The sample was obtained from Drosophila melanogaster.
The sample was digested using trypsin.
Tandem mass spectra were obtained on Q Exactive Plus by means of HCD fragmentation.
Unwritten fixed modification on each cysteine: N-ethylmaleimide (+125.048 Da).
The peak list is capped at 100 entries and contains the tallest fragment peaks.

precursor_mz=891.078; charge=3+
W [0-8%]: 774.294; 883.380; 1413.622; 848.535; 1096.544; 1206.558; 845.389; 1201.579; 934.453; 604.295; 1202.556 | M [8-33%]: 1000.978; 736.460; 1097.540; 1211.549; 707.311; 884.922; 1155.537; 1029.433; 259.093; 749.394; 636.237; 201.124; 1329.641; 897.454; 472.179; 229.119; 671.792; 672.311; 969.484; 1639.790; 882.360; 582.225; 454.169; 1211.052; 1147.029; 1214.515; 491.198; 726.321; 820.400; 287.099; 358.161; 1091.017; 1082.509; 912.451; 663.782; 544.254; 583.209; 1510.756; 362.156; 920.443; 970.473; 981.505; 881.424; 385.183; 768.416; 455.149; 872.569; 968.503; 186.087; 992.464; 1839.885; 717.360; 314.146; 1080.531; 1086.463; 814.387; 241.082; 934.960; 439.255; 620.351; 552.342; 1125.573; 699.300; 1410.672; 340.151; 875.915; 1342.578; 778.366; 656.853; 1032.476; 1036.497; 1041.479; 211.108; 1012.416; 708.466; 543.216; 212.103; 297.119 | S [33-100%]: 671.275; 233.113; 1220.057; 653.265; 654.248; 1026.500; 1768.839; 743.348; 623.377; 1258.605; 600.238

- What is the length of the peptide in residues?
  Residues: 27.

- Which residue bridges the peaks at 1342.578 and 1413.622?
  The peaks are 71.044 apart, matching alanine (A) with residue mass 71.037.

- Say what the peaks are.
  233.113: y2, 362.156: y3, 491.198: y4, 845.389: y8, 981.505: y9, 1201.579: y11, 1258.605: y12, 1329.641: y13, 1000.978: y19²⁺, 1036.497: y20²⁺, 287.099: b4, 472.179: b6, 600.238: b7, 671.275: b8, 1029.433: b11, 1086.463: b12, 1214.515: b13, 1342.578: b14, 1413.622: b15, 1041.479: b22²⁺, 1091.017: b23²⁺, 1155.537: b24²⁺, 1220.057: b25²⁺, 992.464: y19-NH3²⁺, 454.169: b6-H2O, 455.149: b6-NH3, 582.225: b7-H2O, 583.209: b7-NH3, 653.265: b8-H2O, 654.248: b8-NH3, 1012.416: b11-NH3, 1032.476: b22-H2O²⁺, 1082.509: b23-NH3²⁺, 1147.029: b24-NH3²⁺, 1211.052: b25-H2O²⁺, 1211.549: b25-NH3²⁺, 186.087: internal GQ, 201.124: internal TV, 211.108: internal VE-H2O, 212.103: internal PN, 229.119: internal VE, 241.082: internal EE-H2O, 259.093: internal EE, 314.146: internal GQQ, 340.151: internal VEE-H2O, 358.161: internal VEE, 385.183: internal GQQA, 544.254: internal PNFGQ, 672.311: internal PNFGQQ

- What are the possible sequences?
  GGGDGQQAPNFGQQAGGYK(+8)GPTVEEVD
Assignment confidence: 99%

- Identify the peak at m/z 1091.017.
  m/z 1091.017 is identified as b23²⁺, representing the first 23 residues (GGGDGQQAPNFGQQAGGYKGPTV), charge 2+.